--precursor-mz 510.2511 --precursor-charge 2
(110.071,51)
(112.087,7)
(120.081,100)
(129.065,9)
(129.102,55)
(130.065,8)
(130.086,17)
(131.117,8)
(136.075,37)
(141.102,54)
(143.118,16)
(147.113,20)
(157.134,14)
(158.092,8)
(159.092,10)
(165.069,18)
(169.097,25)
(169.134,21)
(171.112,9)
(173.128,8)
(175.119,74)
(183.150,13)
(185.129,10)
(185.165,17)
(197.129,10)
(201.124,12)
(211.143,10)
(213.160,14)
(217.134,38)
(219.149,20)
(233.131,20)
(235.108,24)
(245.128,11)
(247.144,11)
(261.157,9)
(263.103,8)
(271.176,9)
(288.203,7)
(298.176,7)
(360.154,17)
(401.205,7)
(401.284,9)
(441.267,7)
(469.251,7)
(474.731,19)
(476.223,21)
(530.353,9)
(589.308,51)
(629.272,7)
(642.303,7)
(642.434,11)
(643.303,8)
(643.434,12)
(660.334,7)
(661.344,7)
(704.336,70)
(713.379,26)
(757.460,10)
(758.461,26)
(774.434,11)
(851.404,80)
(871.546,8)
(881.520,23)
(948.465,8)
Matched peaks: y1 +R = 175.119, y3 +WD = 476.223, y4 +L = 589.308, y5 +D = 704.336, y6 +F = 851.404, y7 +P = 948.465, y7 2+ = 474.731, b2 +AP = 169.097, y1-NH3 = 158.092, a2 = 141.102, internal-PF-CO = 217.134, internal-FD-CO = 235.108, internal-PF = 245.128, internal-FD = 263.103, internal-PFD = 360.154, immonium R-NH3 = 112.087, immonium F = 120.081, immonium W = 159.092
Leading candidate: APFDLWDR 99%
Precursor error: +0.4 ppm
Cleavages seen: 6 of 7
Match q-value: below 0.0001
Residues the ladder does not order: W6-D7

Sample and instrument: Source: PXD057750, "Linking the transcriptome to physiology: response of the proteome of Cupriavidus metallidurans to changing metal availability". The sample comes from Cupriavidus metallidurans CH34. Conditions of this sample: medium: Tris-buffered mineral salt medium with sodium gluconate. Proteins were subjected to digestion with trypsin. Instrument = Orbitrap Exploris 480; fragmentation = HCD.